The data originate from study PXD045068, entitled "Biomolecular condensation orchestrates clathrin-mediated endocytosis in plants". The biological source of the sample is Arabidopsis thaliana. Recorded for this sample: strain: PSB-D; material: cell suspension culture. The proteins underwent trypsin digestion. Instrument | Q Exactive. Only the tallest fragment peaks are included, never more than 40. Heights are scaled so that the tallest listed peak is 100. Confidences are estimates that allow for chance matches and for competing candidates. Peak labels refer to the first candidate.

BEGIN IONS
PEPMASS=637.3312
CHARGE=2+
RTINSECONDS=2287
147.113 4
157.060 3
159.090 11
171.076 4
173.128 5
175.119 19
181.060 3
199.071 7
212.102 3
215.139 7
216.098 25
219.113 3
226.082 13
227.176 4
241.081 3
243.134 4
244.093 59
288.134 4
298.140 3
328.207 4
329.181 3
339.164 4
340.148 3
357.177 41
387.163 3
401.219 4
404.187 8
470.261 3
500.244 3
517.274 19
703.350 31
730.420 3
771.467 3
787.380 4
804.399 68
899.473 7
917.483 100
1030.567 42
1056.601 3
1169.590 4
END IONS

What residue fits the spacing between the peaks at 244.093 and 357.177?
The separation is 113.084, consistent with leucine or isoleucine (L/I) at residue mass 113.084.

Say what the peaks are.
| m/z | ion |
|---|---|
| 175.12 | y1 +R |
| 404.19 | y3 +ND |
| 517.27 | y4 +I |
| 703.35 | y5 +W |
| 804.40 | y6 +T |
| 917.48 | y7 +L |
| 1030.57 | y8 +I |
| 244.09 | b2 +NE |
| 357.18 | b3 +I |
| 470.26 | b4 +L |
| 387.16 | y3-NH3 |
| 500.24 | y4-NH3 |
| 787.38 | y6-NH3 |
| 899.47 | y7-H2O |
| 226.08 | b2-H2O |
| 339.16 | b3-H2O |
| 340.15 | b3-NH3 |
| 216.10 | a2 |
| 329.18 | a3 |
| 215.14 | internal-LT |
| 227.18 | internal-IL |
| 243.13 | internal-EI |
| 288.13 | internal-TW |
| 401.22 | internal-LTW |
| 159.09 | Imm-W |

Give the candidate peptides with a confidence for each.
NEILTWINDR - 99%

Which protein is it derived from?
Microtubule-associated protein RP/EB family member 1A (EB1A, Q7XJ60), residues 17 to 26 (not unique: other genes encoding it, 1).

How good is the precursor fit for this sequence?
The calculated m/z equals 637.3304; accordingly, the error equals +1.3 ppm.

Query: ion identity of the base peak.
The peak at m/z 917.483 comes from y7, that is, the last 7 residues (LTWINDR), charge 1+.

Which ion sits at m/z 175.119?
The annotation at m/z 175.119 is y1, which stands for the last residue (R), charge 1+.